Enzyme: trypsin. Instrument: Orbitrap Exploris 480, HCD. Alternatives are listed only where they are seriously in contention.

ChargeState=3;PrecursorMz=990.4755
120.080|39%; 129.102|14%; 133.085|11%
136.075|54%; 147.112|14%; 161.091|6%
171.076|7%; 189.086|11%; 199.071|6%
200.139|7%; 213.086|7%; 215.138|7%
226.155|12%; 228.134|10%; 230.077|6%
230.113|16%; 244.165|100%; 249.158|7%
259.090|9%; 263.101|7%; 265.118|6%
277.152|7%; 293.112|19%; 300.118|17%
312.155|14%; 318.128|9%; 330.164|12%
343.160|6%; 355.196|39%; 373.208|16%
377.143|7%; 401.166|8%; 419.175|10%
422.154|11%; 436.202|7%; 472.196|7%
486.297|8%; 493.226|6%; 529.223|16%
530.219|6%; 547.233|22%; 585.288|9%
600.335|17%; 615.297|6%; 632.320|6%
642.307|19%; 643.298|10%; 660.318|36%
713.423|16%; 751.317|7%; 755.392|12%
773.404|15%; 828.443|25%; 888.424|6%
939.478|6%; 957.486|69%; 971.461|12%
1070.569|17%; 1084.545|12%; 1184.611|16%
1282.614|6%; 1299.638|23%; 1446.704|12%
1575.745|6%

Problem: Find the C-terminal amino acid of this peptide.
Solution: K, lysine.

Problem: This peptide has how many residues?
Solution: 25 residues in total.

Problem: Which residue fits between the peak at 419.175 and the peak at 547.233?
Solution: With a residue mass of 128.059, glutamine (Q) matches the gap of 128.058.

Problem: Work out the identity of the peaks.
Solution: 147.112 = y1 +K | 244.165 = y2 +P | 373.208 = y3 +E | 600.335 = y5 +NL | 713.423 = y6 +L | 828.443 = y7 +D | 957.486 = y8 +E | 1070.569 = y9 +I | 1184.611 = y10 +N | 1299.638 = y11 +D | 1446.704 = y12 +F | 1575.745 = y13 +E | 189.086 = b2 +TS | 318.128 = b3 +E | 419.175 = b4 +T | 547.233 = b5 +Q | 660.318 = b6 +I | 773.404 = b7 +I | 888.424 = b8 +D | 129.102 = y1-H2O | 226.155 = y2-H2O | 355.196 = y3-H2O | 939.478 = y8-H2O | 1282.614 = y11-NH3 | 171.076 = b2-H2O | 300.118 = b3-H2O | 401.166 = b4-H2O | 529.223 = b5-H2O | 642.307 = b6-H2O | 755.392 = b7-H2O | 971.461 = b9-H2O | 1084.545 = b10-H2O | 161.091 = a2 | 632.320 = a6 | 200.139 = internal NI-CO | 215.138 = internal TL | 228.134 = internal NI | 230.077 = internal DN | 230.113 = internal TQ | 249.158 = internal LY-CO | 259.090 = internal EE | 263.101 = internal FD | 265.118 = internal YE-CO | 277.152 = internal LY | 293.112 = internal YE | 312.155 = internal IDT-H2O | 330.164 = internal IDT | 343.160 = internal DNI | 377.143 = internal FDN | 422.154 = internal YEE | 493.226 = internal DTLY | 120.080 = imm F | 136.075 = imm Y

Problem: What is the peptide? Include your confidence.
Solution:
1. TSETQIIDTLYEEFDNIEDLNLEPK - 0.99

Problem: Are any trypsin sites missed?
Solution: None.

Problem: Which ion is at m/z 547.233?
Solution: m/z 547.233 is b5: the first 5 residues (TSETQ), charge 1+.

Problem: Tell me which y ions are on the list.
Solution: y1, y2, y3, y5, y6, y7, y8, y9, y10, y11, y12 and y13.